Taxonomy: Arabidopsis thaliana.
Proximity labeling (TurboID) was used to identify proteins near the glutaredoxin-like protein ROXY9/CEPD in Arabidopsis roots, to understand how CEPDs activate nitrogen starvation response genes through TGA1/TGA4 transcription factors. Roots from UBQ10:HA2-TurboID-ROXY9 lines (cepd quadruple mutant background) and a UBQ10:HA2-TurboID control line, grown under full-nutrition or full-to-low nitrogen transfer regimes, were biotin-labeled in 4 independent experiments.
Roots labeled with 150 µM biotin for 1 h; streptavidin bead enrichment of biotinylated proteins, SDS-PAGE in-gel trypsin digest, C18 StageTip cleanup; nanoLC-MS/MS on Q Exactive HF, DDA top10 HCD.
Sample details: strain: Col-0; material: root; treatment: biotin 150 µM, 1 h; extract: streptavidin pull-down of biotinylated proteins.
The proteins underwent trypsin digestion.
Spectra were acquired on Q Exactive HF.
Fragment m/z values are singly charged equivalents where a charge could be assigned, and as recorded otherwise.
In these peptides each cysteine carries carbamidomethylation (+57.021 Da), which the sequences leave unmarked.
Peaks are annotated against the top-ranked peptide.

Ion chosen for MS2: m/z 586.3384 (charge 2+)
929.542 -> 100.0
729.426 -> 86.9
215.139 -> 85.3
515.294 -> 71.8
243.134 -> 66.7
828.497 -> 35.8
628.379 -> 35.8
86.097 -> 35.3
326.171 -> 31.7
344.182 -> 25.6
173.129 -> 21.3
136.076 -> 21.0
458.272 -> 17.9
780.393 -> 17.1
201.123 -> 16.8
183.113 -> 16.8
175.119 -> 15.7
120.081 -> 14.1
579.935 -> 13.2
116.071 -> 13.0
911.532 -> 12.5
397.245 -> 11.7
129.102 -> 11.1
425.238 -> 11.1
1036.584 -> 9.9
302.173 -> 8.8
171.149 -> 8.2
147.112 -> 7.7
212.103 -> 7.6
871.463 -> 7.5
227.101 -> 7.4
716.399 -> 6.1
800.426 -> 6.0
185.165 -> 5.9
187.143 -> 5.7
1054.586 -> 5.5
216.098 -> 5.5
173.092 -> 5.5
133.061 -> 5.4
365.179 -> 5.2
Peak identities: y1 +R 175.119, y4 +PSV 458.272, y5 +G 515.294, y6 +L 628.379, y7 +T 729.426, y8 +V 828.497, y9 +T 929.542, b2 +VE[+14.0157] 243.134, b3 +T 344.182, y9-H2O 911.532, y10-H2O 1054.586, b3-H2O 326.171, b4-H2O 425.238, a2 215.139, TV-CO internal 173.129, TV-H2O internal 183.113, TV internal 201.123, TVT internal 302.173, L/I immonium 86.097
Ranking:
  VE[+14.0157]TVTLGPSVR (0.90)
Modifications: methylation on E2; Cleavages seen: 7 of 10; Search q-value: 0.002; From protein: Small ribosomal subunit protein uS11y (RPS14B, Q9CAX6); Location: 11-21; Taxon: Arabidopsis thaliana